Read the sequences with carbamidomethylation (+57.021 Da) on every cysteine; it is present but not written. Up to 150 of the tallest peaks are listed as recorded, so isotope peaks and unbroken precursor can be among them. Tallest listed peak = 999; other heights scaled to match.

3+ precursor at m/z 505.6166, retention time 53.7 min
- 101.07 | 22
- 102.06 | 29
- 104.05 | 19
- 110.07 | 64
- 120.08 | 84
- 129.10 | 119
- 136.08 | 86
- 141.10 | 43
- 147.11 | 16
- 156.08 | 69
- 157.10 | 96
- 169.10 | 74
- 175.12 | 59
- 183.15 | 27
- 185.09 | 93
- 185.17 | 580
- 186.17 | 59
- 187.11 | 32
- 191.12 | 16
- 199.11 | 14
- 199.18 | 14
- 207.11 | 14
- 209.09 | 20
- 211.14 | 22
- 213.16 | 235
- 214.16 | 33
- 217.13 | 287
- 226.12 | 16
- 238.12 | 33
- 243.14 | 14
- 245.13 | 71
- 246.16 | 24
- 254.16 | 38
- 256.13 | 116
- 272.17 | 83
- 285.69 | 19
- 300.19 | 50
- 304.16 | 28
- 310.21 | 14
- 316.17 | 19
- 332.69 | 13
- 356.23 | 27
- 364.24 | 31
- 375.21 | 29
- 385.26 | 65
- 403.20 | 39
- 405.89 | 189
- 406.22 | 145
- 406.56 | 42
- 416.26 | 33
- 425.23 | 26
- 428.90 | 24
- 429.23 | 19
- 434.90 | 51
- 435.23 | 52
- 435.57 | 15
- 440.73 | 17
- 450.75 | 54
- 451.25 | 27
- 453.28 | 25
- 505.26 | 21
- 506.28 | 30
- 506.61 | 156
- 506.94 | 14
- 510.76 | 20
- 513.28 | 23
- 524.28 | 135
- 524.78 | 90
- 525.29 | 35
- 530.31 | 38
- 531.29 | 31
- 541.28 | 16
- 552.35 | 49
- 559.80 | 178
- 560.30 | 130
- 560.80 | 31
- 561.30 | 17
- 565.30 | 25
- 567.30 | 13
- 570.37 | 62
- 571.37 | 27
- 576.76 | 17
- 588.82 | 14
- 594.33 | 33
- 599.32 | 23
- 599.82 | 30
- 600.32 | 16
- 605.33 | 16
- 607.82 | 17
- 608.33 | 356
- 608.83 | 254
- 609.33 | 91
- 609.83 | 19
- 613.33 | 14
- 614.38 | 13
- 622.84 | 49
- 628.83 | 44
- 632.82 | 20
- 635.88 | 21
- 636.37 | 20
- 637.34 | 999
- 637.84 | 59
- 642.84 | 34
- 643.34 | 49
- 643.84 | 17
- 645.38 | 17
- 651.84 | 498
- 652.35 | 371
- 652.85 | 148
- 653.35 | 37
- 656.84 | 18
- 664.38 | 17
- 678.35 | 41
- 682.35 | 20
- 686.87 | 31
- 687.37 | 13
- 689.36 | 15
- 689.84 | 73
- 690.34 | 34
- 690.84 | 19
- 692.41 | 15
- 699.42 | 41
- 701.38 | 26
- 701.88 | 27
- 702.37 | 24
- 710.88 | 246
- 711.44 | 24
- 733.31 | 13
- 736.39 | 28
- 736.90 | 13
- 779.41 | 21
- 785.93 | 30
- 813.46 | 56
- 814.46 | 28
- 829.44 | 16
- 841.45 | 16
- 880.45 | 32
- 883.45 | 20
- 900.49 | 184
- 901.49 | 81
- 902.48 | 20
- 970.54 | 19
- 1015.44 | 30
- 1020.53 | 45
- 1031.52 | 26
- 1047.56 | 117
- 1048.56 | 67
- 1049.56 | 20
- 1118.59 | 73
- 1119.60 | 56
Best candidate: LVSPAFSNEGKLPR [99%]
Mods: none; Elemental formula: C68H111N19O20; Calculated monoisotopic mass: 1513.8253 Da; Explained intensity: 60%; Backbone bonds with an ion: 12 of 13; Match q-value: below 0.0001; Observed mass: 1513.828 Da; Order not fixed by the main ion series: G10-K11
Marked peaks: 102.06 is Imm-E, 120.08 is Imm-F, 141.10 is internal-PA-CO, 157.10 is internal-SP-CO, 169.10 is internal-PA, 175.12 is y1, 183.15 is internal-LP-CO, 185.09 is internal-SP, 185.17 is a2, 186.17 is a2 iso1, 187.11 is internal-VS, 211.14 is internal-LP, 213.16 is b2, 214.16 is b2 iso1, 238.12 is internal-SPA-H2O, 254.16 is y2-H2O, 256.13 is internal-SPA, 272.17 is y2, 285.69 is y5 2+, 300.19 is b3, 316.17 is internal-PAF, 385.26 is y3, 403.20 is internal-SPAF, 405.89 is y11 3+, 406.22 is y11 3+ iso1, 406.56 is y11 3+ iso2, 434.90 is y12 3+, 435.23 is y12 3+ iso1, 435.57 is y12 3+ iso2, 450.75 is y8 2+, 451.25 is y8 2+ iso1, 524.28 is y9 2+, 524.78 is y9 2+ iso1, 525.29 is y9 2+ iso2, 559.80 is y10 2+, 560.30 is y10 2+ iso1, 560.80 is y10 2+ iso2, 570.37 is y5, 571.37 is y5 iso1, 599.32 is y11-H2O 2+, 599.82 is y11-NH3 2+, 600.32 is y11-NH3 2+ iso1, 608.33 is y11 2+, 608.83 is y11 2+ iso1, 609.33 is y11 2+ iso2, 609.83 is y11 2+ iso3, 613.33 is b12-H2O 2+, 642.84 is y12-H2O 2+, 643.34 is y12-NH3 2+, 643.84 is y12-NH3 2+ iso1, 651.84 is y12 2+, 652.35 is y12 2+ iso1, 652.85 is y12 2+ iso2, 653.35 is y12 2+ iso3, 699.42 is y6, 701.38 is y13 2+, 701.88 is y13 2+ iso1, 813.46 is y7, 814.46 is y7 iso1, 900.49 is y8, 901.49 is y8 iso1, 1047.56 is y9, 1048.56 is y9 iso1, 1049.56 is y9 iso2, 1118.59 is y10, 1119.60 is y10 iso1

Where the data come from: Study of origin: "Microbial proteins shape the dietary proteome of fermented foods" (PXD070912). Bead-beating lysis in 5% SDS, S-Trap digestion with trypsin, 1 µg peptides on 75 cm PepMap C18 nanoLC, 140 min gradient, Orbitrap Exploris 480 DDA top-15. Sample details: material: tempeh; extract: SDS lysate, S-Trap tryptic peptides. Enzyme: trypsin. These are HCD spectra acquired on Orbitrap Exploris 480.